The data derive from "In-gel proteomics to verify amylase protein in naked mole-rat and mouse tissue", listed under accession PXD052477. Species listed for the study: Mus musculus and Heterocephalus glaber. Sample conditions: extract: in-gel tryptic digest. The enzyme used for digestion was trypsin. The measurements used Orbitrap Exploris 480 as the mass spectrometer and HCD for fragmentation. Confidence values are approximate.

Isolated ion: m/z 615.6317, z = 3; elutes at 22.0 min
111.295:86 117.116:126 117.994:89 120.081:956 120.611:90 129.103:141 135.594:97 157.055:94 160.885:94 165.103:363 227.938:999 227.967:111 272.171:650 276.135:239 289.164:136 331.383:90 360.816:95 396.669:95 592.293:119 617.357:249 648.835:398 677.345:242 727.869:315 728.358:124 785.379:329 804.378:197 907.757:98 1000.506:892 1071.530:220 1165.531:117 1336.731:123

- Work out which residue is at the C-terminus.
  Arginine [R].

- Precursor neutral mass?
  Subtract 1.00728 from the m/z and multiply the result by 3: 1843.873 Da.

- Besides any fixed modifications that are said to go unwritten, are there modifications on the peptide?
  No, there is none to report.

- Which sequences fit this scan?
  FQDTGPQAPVKEEENR
Est. probability: 99%

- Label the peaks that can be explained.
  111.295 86 ?
117.116 126 ?
117.994 89 ?
120.081 956 Imm-F
120.611 90 ?
129.103 141 ?
135.594 97 ?
157.055 94 ?
160.885 94 ?
165.103 363 ?
227.938 999 ?
227.967 111 ?
272.171 650 ?
276.135 239 b2
289.164 136 y2
331.383 90 ?
360.816 95 ?
396.669 95 ?
592.293 119 ?
617.357 249 ?
648.835 398 y11^2
677.345 242 y12^2
727.869 315 y13^2
728.358 124 ?
785.379 329 y14^2
804.378 197 y6
907.757 98 ?
1000.506 892 y8
1071.530 220 y9
1165.531 117 ?
1336.731 123 ?

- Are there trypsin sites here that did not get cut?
  Number missed: 1, directly after K11.